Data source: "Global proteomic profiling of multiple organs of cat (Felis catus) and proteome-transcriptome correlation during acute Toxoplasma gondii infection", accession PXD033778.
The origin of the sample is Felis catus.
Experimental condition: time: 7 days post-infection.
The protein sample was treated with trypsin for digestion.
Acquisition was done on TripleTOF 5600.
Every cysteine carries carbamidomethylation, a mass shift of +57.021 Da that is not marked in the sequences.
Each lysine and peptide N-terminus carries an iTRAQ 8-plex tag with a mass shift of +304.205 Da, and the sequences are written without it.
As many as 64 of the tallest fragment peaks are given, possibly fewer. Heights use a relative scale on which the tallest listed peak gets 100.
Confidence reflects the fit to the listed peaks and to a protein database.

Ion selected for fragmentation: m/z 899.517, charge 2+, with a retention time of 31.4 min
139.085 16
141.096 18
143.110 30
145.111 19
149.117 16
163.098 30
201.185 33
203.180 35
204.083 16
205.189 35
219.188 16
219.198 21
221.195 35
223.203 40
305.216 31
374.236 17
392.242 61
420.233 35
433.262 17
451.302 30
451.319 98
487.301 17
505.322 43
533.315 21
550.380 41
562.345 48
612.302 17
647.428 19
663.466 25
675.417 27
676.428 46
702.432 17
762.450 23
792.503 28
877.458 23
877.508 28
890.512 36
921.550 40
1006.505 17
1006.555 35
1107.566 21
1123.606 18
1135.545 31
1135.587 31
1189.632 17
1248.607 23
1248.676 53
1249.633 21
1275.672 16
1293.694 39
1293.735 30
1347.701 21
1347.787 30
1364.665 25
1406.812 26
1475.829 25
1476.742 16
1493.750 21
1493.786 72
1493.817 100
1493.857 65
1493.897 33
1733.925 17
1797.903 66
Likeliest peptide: SLGLSDEEIVK - 0.99
Modifications: only the fixed ones; Chemical formula: C65[13C]14H136N18[15N]2O26; Calculated monoisotopic mass: 1797.0345 Da; Intensity explained: 35%; Protein's organism: Felis catus; Precursor neutral mass: 1797.019 Da; Order not fixed by the main ion series: none
Fragment ions:
y1	451.319
y2	550.380
y3	663.466
y4	792.503
y5	921.550
y7	1123.606
y9	1293.735
y10	1406.812
b1	392.242
b2	505.322
b3	562.345
b4	675.417
b5	762.450
b6	877.508
b7	1006.555
b8	1135.587
b9	1248.676
b10	1347.701
p-H2O(2+)	890.512